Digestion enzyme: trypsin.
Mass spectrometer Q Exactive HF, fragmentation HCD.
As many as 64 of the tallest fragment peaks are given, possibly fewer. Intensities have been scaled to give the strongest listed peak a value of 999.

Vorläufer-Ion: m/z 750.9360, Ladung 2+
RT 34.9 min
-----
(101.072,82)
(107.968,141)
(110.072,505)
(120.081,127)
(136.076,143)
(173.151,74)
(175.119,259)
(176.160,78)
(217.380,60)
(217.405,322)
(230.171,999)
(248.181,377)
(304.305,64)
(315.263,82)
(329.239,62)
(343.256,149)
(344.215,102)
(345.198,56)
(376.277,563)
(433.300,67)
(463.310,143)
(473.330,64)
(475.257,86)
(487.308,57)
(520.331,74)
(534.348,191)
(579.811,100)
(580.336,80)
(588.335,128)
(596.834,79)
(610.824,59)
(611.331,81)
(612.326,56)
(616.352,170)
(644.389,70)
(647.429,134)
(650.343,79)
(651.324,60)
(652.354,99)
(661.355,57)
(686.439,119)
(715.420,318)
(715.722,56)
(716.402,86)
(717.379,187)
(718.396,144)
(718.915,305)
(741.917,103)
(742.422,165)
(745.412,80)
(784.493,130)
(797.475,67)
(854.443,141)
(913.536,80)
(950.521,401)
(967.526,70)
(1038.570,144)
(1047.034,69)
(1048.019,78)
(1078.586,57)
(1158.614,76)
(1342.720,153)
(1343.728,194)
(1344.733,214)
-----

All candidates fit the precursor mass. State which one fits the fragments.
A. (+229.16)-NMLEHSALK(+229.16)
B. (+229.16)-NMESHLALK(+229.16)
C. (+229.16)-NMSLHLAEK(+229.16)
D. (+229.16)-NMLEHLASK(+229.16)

Candidate D. The counts of b and y ions that match are 9 for A, 3 for B, 3 for C and 13 for D.

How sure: 0.99
Assigned peaks: 110.072 (imm(H)), 230.171 (tag ion), 344.215 (b1), 376.277 (y1), 463.310 (y2), 475.257 (b2), 534.348 (y3), 588.335 (b3), 647.429 (y4), 717.379 (b4), 742.422 (parent-17(2+)), 784.493 (y5), 854.443 (b5), 913.536 (y6), 967.526 (b6), 1038.570 (b7)